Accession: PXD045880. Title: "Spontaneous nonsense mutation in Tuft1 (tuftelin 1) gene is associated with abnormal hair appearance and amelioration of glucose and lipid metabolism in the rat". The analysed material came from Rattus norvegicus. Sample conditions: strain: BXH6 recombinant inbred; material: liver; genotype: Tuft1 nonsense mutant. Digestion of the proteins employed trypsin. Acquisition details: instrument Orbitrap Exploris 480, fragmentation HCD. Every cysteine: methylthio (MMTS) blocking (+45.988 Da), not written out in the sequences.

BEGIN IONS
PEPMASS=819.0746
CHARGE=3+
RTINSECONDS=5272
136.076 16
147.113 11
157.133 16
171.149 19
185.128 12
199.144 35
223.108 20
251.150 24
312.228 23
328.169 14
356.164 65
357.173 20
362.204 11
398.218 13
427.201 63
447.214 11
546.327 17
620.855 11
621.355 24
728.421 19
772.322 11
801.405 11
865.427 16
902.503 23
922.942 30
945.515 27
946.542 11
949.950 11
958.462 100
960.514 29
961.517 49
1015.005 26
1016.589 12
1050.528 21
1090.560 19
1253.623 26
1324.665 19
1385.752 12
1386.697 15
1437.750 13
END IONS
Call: [-17.0265]-QMIAIADENQNHHLEPEEILK
Certainty: 90%
Other candidates: n/a
Mods: cyclisation to pyroglutamate on the N-terminus
Theoretical neutral mass: 2454.1849 Da
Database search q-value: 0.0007
Protein: 45 kDa calcium-binding protein (Sdf4, Q91ZS3)
Protein positions: 320-340
Precursor neutral mass: 2454.202 Da
Annotated peaks: 147.113 (y1) | 157.133 (int IA-CO) | 185.128 (int IA) | 251.150 (int HL) | 328.169 (a3) | 356.164 (b3) | 427.201 (b4) | 728.421 (y6) | 865.427 (y14++) | 922.942 (y15++) | 949.950 (y16-NH3++) | 958.462 (y16++) | 1015.005 (y17++) | 1050.528 (y18++)